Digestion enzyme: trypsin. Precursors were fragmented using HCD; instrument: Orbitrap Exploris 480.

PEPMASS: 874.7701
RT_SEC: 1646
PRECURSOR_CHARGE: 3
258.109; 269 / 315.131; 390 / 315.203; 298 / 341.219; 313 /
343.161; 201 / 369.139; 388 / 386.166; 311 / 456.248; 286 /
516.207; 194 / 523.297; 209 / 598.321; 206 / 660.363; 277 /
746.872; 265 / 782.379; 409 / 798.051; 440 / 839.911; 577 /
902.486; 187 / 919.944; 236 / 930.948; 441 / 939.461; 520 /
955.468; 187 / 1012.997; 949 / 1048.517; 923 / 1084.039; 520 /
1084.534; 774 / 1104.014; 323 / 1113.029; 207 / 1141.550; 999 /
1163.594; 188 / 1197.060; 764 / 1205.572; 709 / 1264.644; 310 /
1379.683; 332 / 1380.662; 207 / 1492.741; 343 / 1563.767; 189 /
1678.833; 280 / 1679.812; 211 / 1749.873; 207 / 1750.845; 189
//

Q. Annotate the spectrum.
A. 315.203 -> y(3) +KPA, 523.297 -> y(5) +HA, 660.363 -> y(6) +H, 902.486 -> y(8) +LE, 1163.594 -> y(10) +NF, 1264.644 -> y(11) +T, 1379.683 -> y(12) +D, 1492.741 -> y(13) +L, 746.872 -> y(13)++, 1678.833 -> y(15) +GE, 839.911 -> y(15)++, 1749.873 -> y(16) +A, 939.461 -> y(17)++ +Q, 1012.997 -> y(18)++ +F, 1048.517 -> y(19)++ +A, 1084.039 -> y(20)++ +A, 1141.550 -> y(21)++ +D, 1205.572 -> y(22)++ +Q, 341.219 -> b(3) +IVQ, 456.248 -> b(4) +D, 598.321 -> b(6) +AA, 930.948 -> y(17)-NH3++, 1197.060 -> y(22)-NH3++, 258.109 -> internal DAA, 315.131 -> internal QDA, 343.161 -> internal VQD, 386.166 -> internal QDAA, 1084.534 -> y(20)++ isotope

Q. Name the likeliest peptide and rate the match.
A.
- IVQDAAFQAGELDTNFLEHHAKPA (confidence 99%)

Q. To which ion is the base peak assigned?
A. The peak at m/z 1141.550 is y(21)++: the last 21 residues (DAAFQAGELDTNFLEHHAKPA), charge 2+.

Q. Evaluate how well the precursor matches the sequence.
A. Error +0.4 ppm vs. calculated m/z 874.7697.

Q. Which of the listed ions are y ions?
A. y3, y5, y6, y8, y10, y11, y12, y13, y15, y16, y17, y18, y19, y20, y21 and y22.

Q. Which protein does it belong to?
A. Biotin carboxylase (mxan5595, Q1A7N2), residues 449 to 472.